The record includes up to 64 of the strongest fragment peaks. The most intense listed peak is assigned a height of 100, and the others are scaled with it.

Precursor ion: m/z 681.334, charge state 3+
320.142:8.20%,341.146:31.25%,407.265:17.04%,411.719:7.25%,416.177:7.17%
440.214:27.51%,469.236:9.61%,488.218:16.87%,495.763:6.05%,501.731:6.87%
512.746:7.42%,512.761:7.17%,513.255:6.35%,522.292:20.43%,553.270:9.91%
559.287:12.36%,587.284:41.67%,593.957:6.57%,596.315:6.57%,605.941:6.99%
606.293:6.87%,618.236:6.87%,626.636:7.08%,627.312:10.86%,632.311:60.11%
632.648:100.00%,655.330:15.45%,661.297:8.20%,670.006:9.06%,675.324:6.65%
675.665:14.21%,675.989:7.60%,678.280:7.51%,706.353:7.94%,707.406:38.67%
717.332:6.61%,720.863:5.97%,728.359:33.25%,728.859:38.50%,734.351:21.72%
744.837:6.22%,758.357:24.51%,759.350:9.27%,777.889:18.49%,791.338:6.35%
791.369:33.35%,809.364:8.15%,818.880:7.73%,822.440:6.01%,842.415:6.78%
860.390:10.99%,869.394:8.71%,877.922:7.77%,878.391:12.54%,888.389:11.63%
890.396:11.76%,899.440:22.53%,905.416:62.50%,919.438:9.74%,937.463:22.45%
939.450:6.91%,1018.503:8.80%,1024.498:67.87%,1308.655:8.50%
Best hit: FPNEVFGNISDDGKDFIK - probable; or PFNEVFGNISDDGKDFIK - outside chance
Two adjacent residues could be the other way round.
Modifications: none; Molecular formula: C93H136N22O30; Theoretical neutral mass: 2040.9793 Da; Intensity explained: 76%; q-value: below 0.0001; Precursor neutral mass: 2040.980 Da; Residues the ladder does not order: G13-K14, F16-K18
Peak identities for the first candidate:
320.142:8.20% (?),341.146:31.25% (int(PNE)),407.265:17.04% (y3),411.719:7.25% (y7^2),416.177:7.17% (int(DDGK))
440.214:27.51% (int(PNEV)),469.236:9.61% (y8^2),488.218:16.87% (b4),495.763:6.05% (?),501.731:6.87% (?)
512.746:7.42% (y9^2),512.761:7.17% (?),513.255:6.35% (?),522.292:20.43% (y4),553.270:9.91% (?)
559.287:12.36% (a5),587.284:41.67% (b5),593.957:6.57% (?),596.315:6.57% (?),605.941:6.99% (?)
606.293:6.87% (?),618.236:6.87% (?),626.636:7.08% (?),627.312:10.86% (?),632.311:60.11% (y17^3)
632.648:100.00% (y17^3 isotope),655.330:15.45% (?),661.297:8.20% (?),670.006:9.06% (?),675.324:6.65% (precursor-H2O^3)
675.665:14.21% (precursor-NH3^3),675.989:7.60% (?),678.280:7.51% (?),706.353:7.94% (a6),707.406:38.67% (y6)
717.332:6.61% (b6-NH3),720.863:5.97% (?),728.359:33.25% (y13^2),728.859:38.50% (y13^2 isotope),734.351:21.72% (b6)
744.837:6.22% (?),758.357:24.51% (?),759.350:9.27% (?),777.889:18.49% (y14^2),791.338:6.35% (?)
791.369:33.35% (b7),809.364:8.15% (b15-H2O^2),818.880:7.73% (?),822.440:6.01% (y7),842.415:6.78% (y15^2)
860.390:10.99% (?),869.394:8.71% (?),877.922:7.77% (?),878.391:12.54% (?),888.389:11.63% (b8-NH3)
890.396:11.76% (?),899.440:22.53% (y16^2),905.416:62.50% (b8),919.438:9.74% (y8-H2O),937.463:22.45% (y8)
939.450:6.91% (b17-H2O^2),1018.503:8.80% (b9),1024.498:67.87% (y9),1308.655:8.50% (y12)

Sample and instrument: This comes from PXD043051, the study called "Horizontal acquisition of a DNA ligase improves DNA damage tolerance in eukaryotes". The origin of the sample is Adineta vaga. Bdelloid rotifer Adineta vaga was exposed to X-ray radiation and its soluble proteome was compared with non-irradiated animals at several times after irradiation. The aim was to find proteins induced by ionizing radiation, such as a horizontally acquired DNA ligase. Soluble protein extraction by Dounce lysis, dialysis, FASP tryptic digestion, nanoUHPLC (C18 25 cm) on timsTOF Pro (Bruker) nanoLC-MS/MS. The sample: material: whole animal soluble protein extract. Digestion protease: trypsin. What were the spectra measured on? timsTOF Pro.